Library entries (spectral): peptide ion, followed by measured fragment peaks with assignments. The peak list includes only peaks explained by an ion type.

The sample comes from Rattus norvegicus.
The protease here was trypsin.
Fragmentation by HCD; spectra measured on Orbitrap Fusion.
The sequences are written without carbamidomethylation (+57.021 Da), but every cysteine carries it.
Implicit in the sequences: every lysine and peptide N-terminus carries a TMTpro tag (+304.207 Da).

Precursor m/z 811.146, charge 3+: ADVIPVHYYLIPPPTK
195.113	6 = int(PP)
273.135	7 = int(HY-CO)
301.130	12 = int(HY)
305.215	8 = cleaved tag
325.214	18 = y3(2+)
334.187	9 = int(PVH)
373.740	42 = y4(2+)
376.252	5 = b1
422.267	14 = y5(2+)
451.320	22 = y1
464.193	6 = int(HYY)
491.279	25 = b2
497.251	6 = int(PVHY)
518.809	100 = b7(2+)
552.368	15 = y2
562.352	6 = a3
590.347	36 = b3
600.341	61 = b8(2+)
649.420	59 = y3
660.314	6 = int(PVHYY)
675.436	5 = a4
681.873	27 = b9(2+)
682.374	31 = b9(2+) 13C
703.431	91 = b4
738.415	5 = b10(2+)
738.916	6 = b10(2+) 13C
746.473	70 = y4
800.484	9 = b5
843.526	70 = y5
871.557	6 = a6
899.552	62 = b6
Reliability: 0.99

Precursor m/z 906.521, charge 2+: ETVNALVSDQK
305.214	58 = cleaved tag
406.262	20 = a1
434.257	73 = b1
451.320	85 = y1
535.304	58 = b2
562.352	36 = y2-NH3
579.378	82 = y2
606.377	18 = a3
634.373	48 = b3
694.405	27 = y3
748.416	57 = b4
781.437	82 = y4
819.453	93 = b5
880.505	47 = y5
904.542	15 = a6
932.536	100 = b6
993.589	25 = y6
1031.605	45 = b7
1064.629	18 = y7
1178.669	21 = y8
1233.664	24 = b9
Reliability: 0.99

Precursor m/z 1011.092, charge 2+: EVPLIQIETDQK
183.149	7 = int(PL-CO)
211.144	9 = int(PL)
242.150	5 = int(IQ)
305.214	30 = cleaved tag
324.228	6 = int(PLI)
406.262	13 = a1
434.257	100 = b1
451.320	30 = y1
452.286	11 = int(PLIQ)
505.330	18 = a2
533.325	82 = b2
562.352	10 = y2-NH3
579.378	27 = y2
630.378	7 = b3
694.407	9 = y3
715.468	9 = a4
743.462	26 = b4
795.453	17 = y4
828.552	5 = a5
856.546	17 = b5
924.495	15 = y5
984.604	12 = b6
1037.579	11 = y6
1097.689	4 = b7
1148.613	5 = y7-NH3
1165.638	7 = y7
1278.722	6 = y8
1488.858	13 = y10
Reliability: 0.99

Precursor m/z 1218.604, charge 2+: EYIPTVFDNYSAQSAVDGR
158.092	5 = y1-NH3
175.119	7 = y1
215.114	5 = y2-NH3
232.140	65 = y2
305.214	11 = cleaved tag
347.167	5 = y3
406.262	12 = a1
434.257	74 = b1
517.273	5 = y5
560.272	3 = int(PTVFD)
569.325	21 = a2
597.320	100 = b2
604.304	5 = y6
682.409	22 = a3
710.404	56 = b3
803.400	3 = y8
890.432	4 = y9
908.505	4 = b5
1167.537	21 = y11
1429.634	3 = y13
1726.802	9 = y16
Reliability: 0.99

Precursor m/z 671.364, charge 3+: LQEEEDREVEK
305.215	98 = cleaved tag
390.304	33 = a1
418.299	100 = b1
451.320	89 = y1
482.791	73 = y5(2+)
540.305	51 = y6(2+)
546.357	44 = b2
580.363	49 = y2
602.810	23 = b7(2+)
675.400	35 = b3
679.431	31 = y3
781.387	26 = b10(2+)
804.441	47 = b4
1048.511	30 = b6
Reliability: 0.99